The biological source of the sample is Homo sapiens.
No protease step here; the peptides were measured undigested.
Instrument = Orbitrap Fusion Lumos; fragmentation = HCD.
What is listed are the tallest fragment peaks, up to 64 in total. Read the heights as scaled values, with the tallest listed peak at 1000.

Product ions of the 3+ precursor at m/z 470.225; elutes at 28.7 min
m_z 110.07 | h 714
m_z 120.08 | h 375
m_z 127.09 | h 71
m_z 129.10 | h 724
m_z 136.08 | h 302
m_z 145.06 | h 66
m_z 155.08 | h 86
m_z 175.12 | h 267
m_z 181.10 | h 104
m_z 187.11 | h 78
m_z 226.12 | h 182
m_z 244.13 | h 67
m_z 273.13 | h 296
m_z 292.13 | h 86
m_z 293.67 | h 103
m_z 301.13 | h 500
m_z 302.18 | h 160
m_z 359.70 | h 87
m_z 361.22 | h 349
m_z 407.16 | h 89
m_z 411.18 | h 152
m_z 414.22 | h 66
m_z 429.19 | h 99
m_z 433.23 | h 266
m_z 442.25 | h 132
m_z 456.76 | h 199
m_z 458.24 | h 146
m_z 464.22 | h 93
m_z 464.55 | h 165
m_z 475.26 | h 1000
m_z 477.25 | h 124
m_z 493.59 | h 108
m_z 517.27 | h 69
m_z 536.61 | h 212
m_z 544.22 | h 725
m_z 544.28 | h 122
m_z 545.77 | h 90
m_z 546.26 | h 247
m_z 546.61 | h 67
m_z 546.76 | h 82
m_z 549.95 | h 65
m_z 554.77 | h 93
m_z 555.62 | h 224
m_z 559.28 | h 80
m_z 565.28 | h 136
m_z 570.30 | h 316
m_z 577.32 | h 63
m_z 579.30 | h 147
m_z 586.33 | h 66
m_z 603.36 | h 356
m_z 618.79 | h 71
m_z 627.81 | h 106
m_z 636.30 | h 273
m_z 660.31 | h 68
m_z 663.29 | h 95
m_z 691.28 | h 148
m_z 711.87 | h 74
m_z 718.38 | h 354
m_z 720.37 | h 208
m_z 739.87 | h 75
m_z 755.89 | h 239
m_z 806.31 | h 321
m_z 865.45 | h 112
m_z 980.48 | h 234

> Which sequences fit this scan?
HYQDFDKNSVR [confident, 99%]

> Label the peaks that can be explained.
175.12	y1 +R
361.22	y3 +SV
475.26	y4 +N
603.36	y5 +K
302.18	y5²⁺
718.38	y6 +D
359.70	y6²⁺
865.45	y7 +F
433.23	y7²⁺
980.48	y8 +D
554.77	y9²⁺ +Q
636.30	y10²⁺ +Y
301.13	b2 +HY
429.19	b3 +Q
544.22	b4 +D
691.28	b5 +F
806.31	b6 +D
458.24	y4-NH3
586.33	y5-NH3
293.67	y5-NH3²⁺
545.77	y9-H2O²⁺
546.26	y9-NH3²⁺
411.18	b3-H2O
273.13	a2
663.29	a5
464.22	precursor-H2O³⁺
464.55	precursor-NH3³⁺
187.11	SV internal
244.13	DK internal
292.13	YQ internal
407.16	YQD internal
110.07	immonium H
120.08	immonium F
136.08	immonium Y

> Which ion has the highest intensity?
m/z 475.26 is due to y4, that is, the last 4 residues (NSVR), charge 1+.

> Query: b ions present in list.
b2, b3, b4, b5 and b6.

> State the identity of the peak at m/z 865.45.
m/z 865.45 is labelled y7, which refers to the last 7 residues (FDKNSVR), charge 1+.